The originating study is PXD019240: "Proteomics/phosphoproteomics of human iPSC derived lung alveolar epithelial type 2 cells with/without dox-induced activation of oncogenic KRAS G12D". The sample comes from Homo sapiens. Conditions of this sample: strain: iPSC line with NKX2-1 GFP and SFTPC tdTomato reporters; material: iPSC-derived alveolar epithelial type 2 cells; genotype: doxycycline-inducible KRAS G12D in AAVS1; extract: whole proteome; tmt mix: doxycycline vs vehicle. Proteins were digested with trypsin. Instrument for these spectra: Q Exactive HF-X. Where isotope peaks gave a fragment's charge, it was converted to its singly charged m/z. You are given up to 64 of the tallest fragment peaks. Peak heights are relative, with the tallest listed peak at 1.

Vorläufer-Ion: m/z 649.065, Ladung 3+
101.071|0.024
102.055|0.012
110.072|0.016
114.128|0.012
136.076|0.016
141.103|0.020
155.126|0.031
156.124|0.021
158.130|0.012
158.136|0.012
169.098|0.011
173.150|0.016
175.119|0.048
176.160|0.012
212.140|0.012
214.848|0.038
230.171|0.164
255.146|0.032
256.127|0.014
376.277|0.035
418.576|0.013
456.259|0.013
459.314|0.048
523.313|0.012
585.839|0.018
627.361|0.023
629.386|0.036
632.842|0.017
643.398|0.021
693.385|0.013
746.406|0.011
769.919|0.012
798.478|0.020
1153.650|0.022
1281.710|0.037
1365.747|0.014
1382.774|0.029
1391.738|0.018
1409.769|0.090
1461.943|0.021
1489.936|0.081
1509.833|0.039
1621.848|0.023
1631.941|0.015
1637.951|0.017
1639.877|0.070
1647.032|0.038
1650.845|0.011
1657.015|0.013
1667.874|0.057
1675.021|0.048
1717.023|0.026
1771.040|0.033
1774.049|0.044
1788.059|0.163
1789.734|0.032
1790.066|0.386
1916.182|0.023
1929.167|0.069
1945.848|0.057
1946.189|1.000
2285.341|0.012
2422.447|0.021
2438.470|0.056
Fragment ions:
| m/z | ion |
|---|---|
| 175.119 | y1 +R |
| 456.259 | y4 +PSP |
| 1489.936 | b8 |
| 1771.040 | b11 +PSP |
| 255.146 | y2-NH3 |
| 627.361 | y10-H2O^2 |
| 1657.015 | b10-NH3 |
| 1461.943 | a8 |
| 643.398 | prec-NH3^3 |
| 101.071 | Q immonium |
| 230.171 | tag ion |
Best candidate: (+229.16)-K(+229.16)SVSSK(+229.16)GQPSPR
How sure: 0.60
Also possible: none found